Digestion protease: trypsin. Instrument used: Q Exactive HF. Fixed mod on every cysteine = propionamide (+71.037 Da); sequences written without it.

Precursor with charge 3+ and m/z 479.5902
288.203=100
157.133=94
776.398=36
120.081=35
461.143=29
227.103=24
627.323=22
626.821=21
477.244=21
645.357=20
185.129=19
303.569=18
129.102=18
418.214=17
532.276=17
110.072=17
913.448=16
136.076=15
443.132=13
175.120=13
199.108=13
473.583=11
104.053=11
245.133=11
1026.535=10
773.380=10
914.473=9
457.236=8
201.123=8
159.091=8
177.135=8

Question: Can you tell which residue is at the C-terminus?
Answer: Arginine, i.e. R.

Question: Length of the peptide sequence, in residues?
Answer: Length: 12 residues.

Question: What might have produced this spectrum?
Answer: ALPELHMLEDIR (confidence 99%)

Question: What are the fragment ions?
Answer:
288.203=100 [y2+]
157.133=94 [a2+]
776.398=36 [y6+]
120.081=35 [?]
461.143=29 [?]
227.103=24 [internal PE]
627.323=22 [y10++ M+1]
626.821=21 [y10++]
477.244=21 [internal PELH]
645.357=20 [y5+]
185.129=19 [b2+]
303.569=18 [?]
129.102=18 [?]
418.214=17 [y10+++]
532.276=17 [y4+]
110.072=17 [H immonium]
913.448=16 [y7+]
136.076=15 [?]
443.132=13 [?]
175.120=13 [y1+]
199.108=13 [internal PE-CO]
473.583=11 [parent-H2O+++]
104.053=11 [M immonium]
245.133=11 [internal ML]
1026.535=10 [y8+]
773.380=10 [?]
914.473=9 [?]
457.236=8 [y7++]
201.123=8 [?]
159.091=8 [?]
177.135=8 [?]